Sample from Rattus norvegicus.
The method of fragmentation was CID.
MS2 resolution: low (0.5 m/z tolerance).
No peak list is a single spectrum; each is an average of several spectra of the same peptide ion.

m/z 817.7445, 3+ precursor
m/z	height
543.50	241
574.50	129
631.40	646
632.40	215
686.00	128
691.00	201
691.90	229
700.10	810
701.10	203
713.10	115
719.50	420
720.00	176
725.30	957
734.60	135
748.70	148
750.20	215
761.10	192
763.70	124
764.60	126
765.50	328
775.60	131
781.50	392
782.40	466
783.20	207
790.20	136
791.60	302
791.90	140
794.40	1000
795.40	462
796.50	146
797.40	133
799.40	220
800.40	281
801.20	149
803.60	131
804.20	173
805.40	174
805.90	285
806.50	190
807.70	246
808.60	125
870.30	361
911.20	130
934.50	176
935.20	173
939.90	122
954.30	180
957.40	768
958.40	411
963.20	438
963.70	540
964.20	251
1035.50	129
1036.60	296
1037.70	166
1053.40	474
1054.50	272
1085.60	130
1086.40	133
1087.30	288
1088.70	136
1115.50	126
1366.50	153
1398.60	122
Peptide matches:
  YDTFGELKVPTDKYYGAQTVR: 99%
Modifications: none | Formula: C112H167N27O35 | Theoretical neutral mass: 2450.2118 Da | Matched intensity: 51% | Bond coverage: 11 of 20 | Source protein: Fumarate hydratase, mitochondrial (Fh, P14408) | Protein positions: 51-71 | Residues the ladder does not order: T3-F4, L7-V9, P10-D12, A17-R21
Peak annotations:
543.50 → y9++
631.40 → y6
632.40 → y6 isotope
700.10 → y12++
713.10 → b6
725.30 → y19+++
763.70 → y20+++
794.40 → y7
795.40 → y7 isotope
870.30 → y15++
911.20 → b15++
934.50 → y16++
939.90 → b16++
957.40 → y8
958.40 → y8 isotope
963.20 → y17++
1035.50 → b9-H2O
1036.60 → y18++ or b9-NH3
1053.40 → b9
1054.50 → b9 isotope
1085.60 → y9
1087.30 → y19++
1366.50 → b12
1398.60 → y12